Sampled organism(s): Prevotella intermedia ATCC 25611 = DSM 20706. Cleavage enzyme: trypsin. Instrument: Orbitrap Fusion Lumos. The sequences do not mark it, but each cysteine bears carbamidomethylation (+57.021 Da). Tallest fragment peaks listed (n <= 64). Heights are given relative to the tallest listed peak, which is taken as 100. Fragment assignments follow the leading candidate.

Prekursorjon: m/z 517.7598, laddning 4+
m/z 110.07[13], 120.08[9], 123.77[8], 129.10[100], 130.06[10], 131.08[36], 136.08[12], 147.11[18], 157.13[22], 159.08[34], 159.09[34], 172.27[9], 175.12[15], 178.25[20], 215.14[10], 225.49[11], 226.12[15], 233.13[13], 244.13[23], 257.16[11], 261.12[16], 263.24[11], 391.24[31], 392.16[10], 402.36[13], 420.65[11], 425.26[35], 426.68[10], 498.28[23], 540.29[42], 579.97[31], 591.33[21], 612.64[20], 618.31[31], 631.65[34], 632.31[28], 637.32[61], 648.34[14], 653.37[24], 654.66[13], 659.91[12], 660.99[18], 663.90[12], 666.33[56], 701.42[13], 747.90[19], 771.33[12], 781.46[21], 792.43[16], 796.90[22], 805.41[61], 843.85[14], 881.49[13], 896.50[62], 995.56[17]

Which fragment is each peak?
110.07: H immonium
131.08: a(2)
159.08: b(2)
159.09: W immonium
175.12: y(1)
244.13: int(N(+0.98)K)
391.24: y(6)^2+
425.26: y(3)
498.28: y(8)^2+
540.29: y(4)
579.97: y(14)^3+
591.33: y(9)^2+
618.31: y(15)^3+
637.32: y(16)^3+
648.34: y(10)^2+
653.37: y(5)
666.33: y(17)^3+
747.90: y(12)^2+
781.46: y(6)
796.90: y(13)-NH3^2+
805.41: y(13)^2+
896.50: y(7)
995.56: y(8)

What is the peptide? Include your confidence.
{"ASGN(+0.98)KDAQNWVDKIDHLR": "95%"}

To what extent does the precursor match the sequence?
With a calculated m/z of 517.7606, the error comes to -1.6 ppm.

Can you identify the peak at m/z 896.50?
The identity of the m/z 896.50 peak is y(7): the last 7 residues (DKIDHLR), charge 1+.